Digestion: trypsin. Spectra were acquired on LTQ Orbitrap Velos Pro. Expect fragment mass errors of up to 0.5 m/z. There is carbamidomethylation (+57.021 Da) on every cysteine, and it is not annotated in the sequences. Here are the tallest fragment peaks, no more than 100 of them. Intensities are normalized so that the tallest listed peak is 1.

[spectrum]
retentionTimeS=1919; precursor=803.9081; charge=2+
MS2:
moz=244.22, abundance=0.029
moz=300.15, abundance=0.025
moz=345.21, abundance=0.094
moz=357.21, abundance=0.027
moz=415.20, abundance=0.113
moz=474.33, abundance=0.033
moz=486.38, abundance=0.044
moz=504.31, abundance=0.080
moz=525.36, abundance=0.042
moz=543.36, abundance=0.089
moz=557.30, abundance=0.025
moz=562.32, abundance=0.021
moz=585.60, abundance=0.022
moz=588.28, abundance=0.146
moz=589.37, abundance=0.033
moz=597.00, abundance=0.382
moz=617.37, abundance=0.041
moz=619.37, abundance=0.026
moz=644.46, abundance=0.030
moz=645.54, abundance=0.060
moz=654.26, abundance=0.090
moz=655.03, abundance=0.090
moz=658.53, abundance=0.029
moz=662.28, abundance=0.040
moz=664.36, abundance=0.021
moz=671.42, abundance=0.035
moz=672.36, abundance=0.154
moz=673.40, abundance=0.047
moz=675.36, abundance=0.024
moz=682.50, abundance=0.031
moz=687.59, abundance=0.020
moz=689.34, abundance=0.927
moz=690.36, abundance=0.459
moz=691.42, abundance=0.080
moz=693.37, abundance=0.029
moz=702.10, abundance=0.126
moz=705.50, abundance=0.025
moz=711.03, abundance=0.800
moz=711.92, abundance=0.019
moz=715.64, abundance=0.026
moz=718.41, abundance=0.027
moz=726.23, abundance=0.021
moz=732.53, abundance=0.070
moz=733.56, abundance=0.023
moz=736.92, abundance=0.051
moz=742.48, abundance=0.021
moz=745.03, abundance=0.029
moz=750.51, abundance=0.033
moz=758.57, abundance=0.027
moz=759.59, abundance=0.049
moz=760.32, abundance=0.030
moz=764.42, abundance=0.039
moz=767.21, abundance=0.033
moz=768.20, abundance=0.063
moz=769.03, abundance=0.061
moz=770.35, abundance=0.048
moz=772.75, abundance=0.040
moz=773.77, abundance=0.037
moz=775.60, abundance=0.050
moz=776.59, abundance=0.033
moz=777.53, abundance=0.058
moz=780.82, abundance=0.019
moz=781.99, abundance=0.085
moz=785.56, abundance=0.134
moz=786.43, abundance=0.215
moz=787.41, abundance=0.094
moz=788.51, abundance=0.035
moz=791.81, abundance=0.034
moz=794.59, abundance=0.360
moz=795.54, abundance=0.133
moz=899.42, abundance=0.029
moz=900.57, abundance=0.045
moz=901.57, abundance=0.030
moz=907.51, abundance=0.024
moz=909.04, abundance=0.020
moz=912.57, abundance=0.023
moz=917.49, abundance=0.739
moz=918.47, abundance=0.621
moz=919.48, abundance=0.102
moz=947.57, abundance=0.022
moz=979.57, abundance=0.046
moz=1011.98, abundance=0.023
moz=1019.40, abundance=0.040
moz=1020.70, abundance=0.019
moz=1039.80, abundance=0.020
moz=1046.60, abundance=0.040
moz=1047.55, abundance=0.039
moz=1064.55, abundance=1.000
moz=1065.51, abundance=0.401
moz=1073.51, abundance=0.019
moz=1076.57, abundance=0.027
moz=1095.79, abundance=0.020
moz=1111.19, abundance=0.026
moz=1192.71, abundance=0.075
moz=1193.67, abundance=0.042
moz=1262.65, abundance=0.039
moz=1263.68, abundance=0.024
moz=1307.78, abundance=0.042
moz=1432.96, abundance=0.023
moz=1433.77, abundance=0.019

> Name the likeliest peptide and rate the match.
ADLDKFLDTNEGLR (prob. 99%)

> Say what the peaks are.
b3 at 300.15; y3 at 345.21; b4 at 415.20; y4 at 474.33; b5-H2O at 525.36; b5 at 543.36; y5 at 588.28; y5 isotope at 589.37; y10 2+ at 597.00; y11 2+ at 654.26; a6 at 662.28; y6-H2O at 671.42; b6-H2O or y6-NH3 at 672.36; y6 at 689.34; y12-H2O 2+ at 702.10; y12 2+ at 711.03; b7-H2O at 785.56; b7-NH3 or y7-H2O at 786.43; prec-H2O 2+ at 794.59; y8-H2O at 899.42; y8 at 917.49; y9-H2O at 1046.60; y9 at 1064.55; y9 isotope at 1065.51; y10 at 1192.71; y10 isotope at 1193.67; b11 at 1262.65; b11 isotope at 1263.68